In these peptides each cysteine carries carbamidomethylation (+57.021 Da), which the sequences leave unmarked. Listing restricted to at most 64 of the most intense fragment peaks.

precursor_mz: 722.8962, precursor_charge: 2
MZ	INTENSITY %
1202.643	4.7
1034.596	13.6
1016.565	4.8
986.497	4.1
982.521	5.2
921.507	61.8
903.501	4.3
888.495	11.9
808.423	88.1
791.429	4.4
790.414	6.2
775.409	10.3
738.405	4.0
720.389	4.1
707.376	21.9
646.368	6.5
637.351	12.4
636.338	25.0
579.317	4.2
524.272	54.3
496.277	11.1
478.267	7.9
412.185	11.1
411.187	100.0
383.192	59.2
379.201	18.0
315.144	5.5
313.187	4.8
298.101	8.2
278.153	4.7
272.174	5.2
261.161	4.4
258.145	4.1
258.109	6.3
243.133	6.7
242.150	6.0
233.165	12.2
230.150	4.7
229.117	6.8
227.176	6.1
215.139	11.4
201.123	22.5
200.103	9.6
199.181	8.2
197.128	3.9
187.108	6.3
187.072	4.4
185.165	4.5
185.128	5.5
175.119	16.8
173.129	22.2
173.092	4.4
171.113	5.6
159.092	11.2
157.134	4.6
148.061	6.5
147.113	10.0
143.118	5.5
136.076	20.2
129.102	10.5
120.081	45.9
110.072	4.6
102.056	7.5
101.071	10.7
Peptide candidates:
  [Gln->pyro-Glu]-QADLLITAGTVTMK, 0.90
Modified residues: cyclisation to pyroglutamate on the N-terminus | Elemental formula: C63H109N15O21S | Calculated monoisotopic mass: 1443.7643 Da | Error: +9.4 ppm | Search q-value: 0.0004 | Measured neutral mass: 1443.778 Da | Residues whose order the peaks leave open: Q1-D3
Labelled peaks:
- 101.071: immonium Q
- 129.102: y1-H2O
- 147.113: y1
- 173.092: internal TA
- 173.129: internal TV-CO
- 187.072: internal AD
- 197.128: internal IT-H2O
- 199.181: internal LL-CO
- 201.123: internal TV
- 215.139: internal IT
- 227.176: internal LL
- 229.117: internal DL
- 258.145: internal GTV
- 278.153: y2
- 298.101: b3
- 379.201: y3
- 383.192: a4
- 411.187: b4
- 478.267: y4
- 496.277: a5
- 524.272: b5
- 579.317: y5
- 636.338: y6
- 637.351: b6
- 707.376: y7
- 720.389: b7-H2O
- 738.405: b7
- 790.414: y8-H2O
- 791.429: b8-H2O
- 808.423: y8
- 903.501: y9-H2O
- 921.507: y9
- 1034.596: y10

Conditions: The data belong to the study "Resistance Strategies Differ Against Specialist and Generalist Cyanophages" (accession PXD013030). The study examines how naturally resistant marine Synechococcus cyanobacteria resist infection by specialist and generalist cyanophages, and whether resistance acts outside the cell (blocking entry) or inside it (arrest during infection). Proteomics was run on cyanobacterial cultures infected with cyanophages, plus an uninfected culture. Sample details: organism: Synechococcus; treatment: cyanophage infection. Protease for the digest: trypsin. Acquisition details: instrument Q Exactive, fragmentation HCD.